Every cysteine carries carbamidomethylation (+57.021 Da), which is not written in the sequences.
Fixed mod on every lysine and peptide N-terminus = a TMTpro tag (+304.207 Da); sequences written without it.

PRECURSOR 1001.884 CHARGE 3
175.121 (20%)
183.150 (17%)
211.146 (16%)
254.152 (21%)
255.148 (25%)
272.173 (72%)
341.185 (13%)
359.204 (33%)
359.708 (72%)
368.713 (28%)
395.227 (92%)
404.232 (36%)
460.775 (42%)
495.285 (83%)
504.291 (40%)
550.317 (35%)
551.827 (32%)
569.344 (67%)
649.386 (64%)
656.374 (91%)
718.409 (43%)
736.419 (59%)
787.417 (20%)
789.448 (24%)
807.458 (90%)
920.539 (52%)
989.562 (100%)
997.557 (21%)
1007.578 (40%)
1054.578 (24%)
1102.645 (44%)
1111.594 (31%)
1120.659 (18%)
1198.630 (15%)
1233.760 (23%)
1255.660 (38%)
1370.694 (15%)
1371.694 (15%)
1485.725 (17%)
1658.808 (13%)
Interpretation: SASVSALSLIITADDGSGGPLMSPLSPR 0.90
Modifications: only the fixed ones; Protein: Microtubule-associated serine/threonine-protein kinase 3 (Mast3, Q3U214); Species: Mus musculus; Observed mass: 3002.630 Da
Identified fragments: y1 at 175.121, int(PL-CO) at 183.150, int(PL) at 211.146, y2-NH3 at 255.148, y2 at 272.173, y3 at 359.204, b3 at 550.317, y5 at 569.344, b4 at 649.386, y6 at 656.374, b5-H2O at 718.409, b5 at 736.419, y7 at 787.417, b6-H2O at 789.448, b6 at 807.458, b7 at 920.539, b8-H2O at 989.562, y9 at 997.557, b8 at 1007.578, y10 at 1054.578, b9-H2O at 1102.645, y11 at 1111.594, b9 at 1120.659, y12 at 1198.630, b10 at 1233.760, y13 at 1255.660, y14 at 1370.694, y14 isotope at 1371.694, y15 at 1485.725

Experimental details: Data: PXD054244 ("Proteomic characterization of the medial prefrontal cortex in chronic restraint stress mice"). This one is from Mus musculus. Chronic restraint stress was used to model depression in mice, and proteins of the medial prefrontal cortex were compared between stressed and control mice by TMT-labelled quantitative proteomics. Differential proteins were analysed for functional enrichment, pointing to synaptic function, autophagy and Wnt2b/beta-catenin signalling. The sample: material: medial prefrontal cortex. The proteins underwent trypsin digestion. Run on Orbitrap Fusion Lumos.